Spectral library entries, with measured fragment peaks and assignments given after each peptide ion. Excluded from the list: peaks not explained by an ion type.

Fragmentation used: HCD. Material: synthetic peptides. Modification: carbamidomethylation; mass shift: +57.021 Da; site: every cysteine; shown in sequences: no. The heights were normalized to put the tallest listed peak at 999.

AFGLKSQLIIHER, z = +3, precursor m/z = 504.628
110.071   52 [H immonium]
120.081   539 [F immonium]
143.118   58 [int(GL-CO)]
171.113   36 [int(GL)]
175.119   180 [y1+]
191.118   656 [a2+]
205.097   18 [int(FG)]
216.098   49 [int(SQ)]
219.113   175 [b2+]
221.114   129 [y3++]
242.187   29 [int(LK)]
251.150   36 [int(IH)]
267.109   18 [int(HE)]
276.134   127 [b3+]
277.656   121 [y4++]
299.208   26 [int(GLK)]
304.162   120 [y2+]
329.181   50 [int(SQL)]
334.198   44 [y5++]
344.194   23 [int(KSQ)]
361.223   39 [a4+]
366.705   23 [b7++]
386.241   40 [int(GLKS)]
389.217   33 [b4+]
390.741   18 [y6++]
424.195   52 [y3-NH3+]
431.926   66 [y11+++]
441.220   619 [y3+]
457.278   59 [int(LKSQ)]
480.949   149 [y12+++]
498.286   81 [y8++]
517.312   19 [b5+]
537.279   42 [y4-NH3+]
553.822   52 [y9-NH3++]
554.305   999 [y4+]
562.333   310 [y9++]
604.350   25 [b6+]
610.365   18 [y10-NH3++]
618.877   54 [y10++]
638.379   24 [y11-H2O++]
638.875   62 [y11-NH3++]
647.386   515 [y11++]
650.365   23 [y5-NH3+]
667.389   399 [y5+]
714.392   49 [b7-H2O+]
720.919   134 [y12++]
732.404   223 [b7+]
780.474   189 [y6+]
817.497   29 [a8+]
827.485   20 [b8-H2O+]
828.468   24 [b8-NH3+]
845.488   265 [b8+]
891.502   18 [y7-NH3+]
908.533   112 [y7+]
958.571   57 [b9+]
978.539   47 [y8-NH3+]
995.564   331 [y8+]
Confidence in the match: near certain

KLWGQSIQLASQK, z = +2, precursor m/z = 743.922
101.071   99 [Q immonium]
101.107   38 [a1+]
129.102   999 [y1-H2O+]
130.087   88 [y1-NH3+]
147.113   149 [y1+]
159.092   217 [W immonium]
185.128   26 [int(LA)]
186.087   31 [int(GQ)]
201.123   28 [int(SI)]
214.191   44 [a2+]
216.098   93 [int(QS)]
224.176   107 [b2-H2O+]
225.159   39 [b2-NH3+]
242.150   73 [int(IQ)]
242.186   95 [b2+]
244.108   30 [int(WG)]
257.160   94 [y2-H2O+]
258.144   168 [y2-NH3+]
272.174   43 [int(LW-CO)]
273.119   40 [int(GQS)]
275.170   77 [y2+]
300.171   50 [int(LW)]
313.186   36 [int(QLA)]
329.183   101 [y6-NH3++]
345.176   25 [y3-NH3+]
362.203   280 [y3+]
372.165   87 [int(WGQ)]
386.201   24 [int(GQSI)]
400.220   26 [int(QLAS)]
400.272   40 [a3+]
410.252   40 [b3-H2O+]
411.243   27 [b3-NH3+]
415.231   47 [y4-H2O+]
428.268   84 [b3+]
433.241   208 [y4+]
442.268   52 [int(SIQL)]
459.198   39 [int(WGQS)]
546.324   165 [y5+]
613.343   45 [b5+]
656.370   53 [y6-H2O+]
657.359   116 [y6-NH3+]
674.385   114 [y6+]
682.363   26 [b6-H2O+]
700.371   74 [b6+]
787.473   63 [y7+]
813.456   103 [b7+]
874.500   106 [y8+]
924.500   21 [b8-NH3+]
941.520   93 [b8+]
985.527   32 [y9-NH3+]
1002.560   30 [y9+]
1054.606   31 [b9+]
1059.580   160 [y10+]
1245.657   114 [y11+]
1358.745   24 [y12+]
Confidence in the match: near certain

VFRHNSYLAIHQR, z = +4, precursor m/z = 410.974
110.071   862 [H immonium]
112.087   100 [R-NH3 immonium]
120.081   538 [F immonium]
136.076   752 [Y immonium]
157.108   71 [y1-H2O+]
158.093   79 [y1-NH3+]
175.119   717 [y1+]
219.150   85 [a2+]
220.622   416 [y3++]
223.107   247 [int(SY-CO)]
251.103   74 [int(SY)]
251.149   102 [int(IH)]
266.124   156 [int(HQ)]
277.166   103 [y4++]
286.150   229 [y2-NH3+]
303.177   491 [y2+]
322.189   100 [int(AIH)]
327.678   118 [b5++]
362.188   185 [b6-H2O++]
362.683   94 [b6-NH3++]
371.194   306 [b6++]
379.210   69 [int(IHQ)]
403.246   156 [b3+]
423.209   236 [y3-NH3+]
440.236   999 [y3+]
443.719   77 [b7-H2O++]
452.725   126 [b7++]
540.310   184 [b4+]
553.320   463 [y4+]
607.337   99 [y5-NH3+]
624.362   757 [y5+]
737.442   312 [y6+]
741.375   72 [b6+]
876.444   74 [a7+]
904.445   84 [b7+]
Confidence in the match: near certain